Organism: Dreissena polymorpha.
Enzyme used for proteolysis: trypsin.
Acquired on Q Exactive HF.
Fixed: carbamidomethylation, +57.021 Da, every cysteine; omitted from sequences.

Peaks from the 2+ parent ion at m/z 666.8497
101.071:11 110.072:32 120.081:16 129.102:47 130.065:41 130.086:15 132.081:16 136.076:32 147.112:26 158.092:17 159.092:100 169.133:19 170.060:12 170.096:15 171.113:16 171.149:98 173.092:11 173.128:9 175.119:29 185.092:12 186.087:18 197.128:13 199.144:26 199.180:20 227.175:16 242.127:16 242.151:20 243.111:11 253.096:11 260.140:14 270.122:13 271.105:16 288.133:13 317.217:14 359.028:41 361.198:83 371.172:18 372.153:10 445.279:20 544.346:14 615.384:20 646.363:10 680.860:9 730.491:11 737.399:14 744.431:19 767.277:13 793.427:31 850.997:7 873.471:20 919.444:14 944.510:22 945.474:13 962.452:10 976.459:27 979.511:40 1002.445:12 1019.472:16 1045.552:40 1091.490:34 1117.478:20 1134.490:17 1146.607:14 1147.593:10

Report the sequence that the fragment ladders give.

In neutral form, the 2+ precursor at m/z 666.8497 has a mass of 1331.685 Da.

y series from the C-terminal end, starting value H2O + H+ (19.018):
y1 147.112: +128.094 = K
y3 317.217: +170.105 = tentatively A + V, or G + L/I, order unknown
y4 445.279: +128.062 = Q
y5 544.346: +99.067 = V
y6 615.384: +71.038 = A
y7 744.431: +129.047 = E
y8 873.471: +129.040 = E
y9 944.510: +71.039 = A
y10 1045.552: +101.042 = T
y11 1146.607: +101.055 = T
Spacing between the final y ion and MH+: 186.09 = W

These steps get as far as WTTAEEAVQ[170.105]K, leaving the gaps open.

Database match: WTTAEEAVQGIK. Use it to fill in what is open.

Gap 170.105 -> GI (170.106)
Whole peptide: calculated 1331.672 Da, measured 1331.685.

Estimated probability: 0.90
Ion assignments:
* 147.11 = y1 +K
* 317.22 = y3 +GI
* 445.28 = y4 +Q
* 544.35 = y5 +V
* 615.38 = y6 +A
* 744.43 = y7 +E
* 873.47 = y8 +E
* 944.51 = y9 +A
* 1045.55 = y10 +T
* 1146.61 = y11 +T
* 288.13 = b2 +WT
* 129.10 = y1-H2O
* 130.09 = y1-NH3
* 270.12 = b2-H2O
* 371.17 = b3-H2O
* 260.14 = a2
* 101.07 = imm. Q
* 159.09 = imm. W